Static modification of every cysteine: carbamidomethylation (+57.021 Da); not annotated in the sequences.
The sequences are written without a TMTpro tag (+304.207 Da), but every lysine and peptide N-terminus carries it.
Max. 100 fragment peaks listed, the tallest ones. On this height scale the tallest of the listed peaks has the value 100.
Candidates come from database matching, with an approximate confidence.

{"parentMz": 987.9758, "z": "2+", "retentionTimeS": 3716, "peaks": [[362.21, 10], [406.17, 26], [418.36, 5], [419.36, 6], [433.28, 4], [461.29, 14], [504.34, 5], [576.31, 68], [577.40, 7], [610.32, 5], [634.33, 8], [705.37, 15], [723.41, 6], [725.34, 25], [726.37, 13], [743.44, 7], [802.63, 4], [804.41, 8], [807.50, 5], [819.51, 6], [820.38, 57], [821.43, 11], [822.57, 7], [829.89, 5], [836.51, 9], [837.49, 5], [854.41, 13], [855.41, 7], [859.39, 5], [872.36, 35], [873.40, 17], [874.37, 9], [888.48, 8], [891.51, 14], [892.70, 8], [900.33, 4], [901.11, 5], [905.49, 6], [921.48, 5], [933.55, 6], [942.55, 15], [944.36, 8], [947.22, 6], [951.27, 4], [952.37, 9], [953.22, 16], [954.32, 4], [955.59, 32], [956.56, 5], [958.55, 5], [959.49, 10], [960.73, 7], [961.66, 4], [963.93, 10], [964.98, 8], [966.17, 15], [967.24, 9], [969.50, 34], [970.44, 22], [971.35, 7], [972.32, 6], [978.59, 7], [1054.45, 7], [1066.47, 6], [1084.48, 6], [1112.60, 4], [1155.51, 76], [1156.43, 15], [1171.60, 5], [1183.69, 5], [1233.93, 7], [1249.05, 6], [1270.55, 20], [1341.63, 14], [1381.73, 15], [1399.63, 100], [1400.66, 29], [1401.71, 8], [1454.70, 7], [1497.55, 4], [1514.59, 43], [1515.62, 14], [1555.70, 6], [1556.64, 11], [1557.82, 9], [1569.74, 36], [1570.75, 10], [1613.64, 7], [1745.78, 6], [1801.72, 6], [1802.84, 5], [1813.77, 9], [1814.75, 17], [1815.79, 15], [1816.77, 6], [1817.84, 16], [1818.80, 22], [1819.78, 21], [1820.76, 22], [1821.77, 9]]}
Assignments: 406.17 = y3+ | 634.33 = y5+ | 804.41 = y7+ | 891.51 = y8+ | 1054.45 = y9+ | 1155.51 = y10+ | 1270.55 = y11+ | 1399.63 = y12+ | 1514.59 = y13+ | 1613.64 = y14+ | 807.50 = y14++ | 362.21 = b1+ | 461.29 = b2+ | 576.31 = b3+ | 705.37 = b4+ | 820.38 = b5+ | 921.48 = b6+ | 1084.48 = b7+ | 1171.60 = b8+ | 1341.63 = b10+ | 1454.70 = b11+ | 1569.74 = b12+ | 1497.55 = y13-NH3+ | 1066.47 = b7-H2O+ | 433.28 = a2+ | 577.40 = b3+ isotope | 821.43 = b5+ isotope | 892.70 = y8+ isotope | 1156.43 = y10+ isotope | 1400.66 = y12+ isotope | 1515.62 = y13+ isotope | 1570.75 = b12+ isotope
Best match: GVN(deam)EDTYSGILDCAR
Estimated confidence: 0.99
Alternative assignments: -
Modified residues: deamidation on N3
Monoisotopic mass: 1973.9325 Da
Precursor error: +2.3 ppm
Bonds covered: 11 of 14
From protein: Mitochondrial glutamate carrier 1 (SLC25A22, Q9H936)
Protein positions: 259-273
Protein's organism: Homo sapiens
Residues whose order the peaks leave open: G9-I10, C13-R15

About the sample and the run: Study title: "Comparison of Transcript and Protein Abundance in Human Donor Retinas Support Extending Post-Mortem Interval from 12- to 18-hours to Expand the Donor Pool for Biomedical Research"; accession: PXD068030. Source species: Homo sapiens. The sample: material: retina (macular punch inferior to fovea); mixed in multiplex: post-mortem interval 12 h and 18 h, 7 donors; fraction: high pH fraction 20% acetonitrile. The sample was digested using trypsin. Run on Orbitrap Eclipse, fragmented with CID. MS2 resolution: low (0.5 m/z tolerance).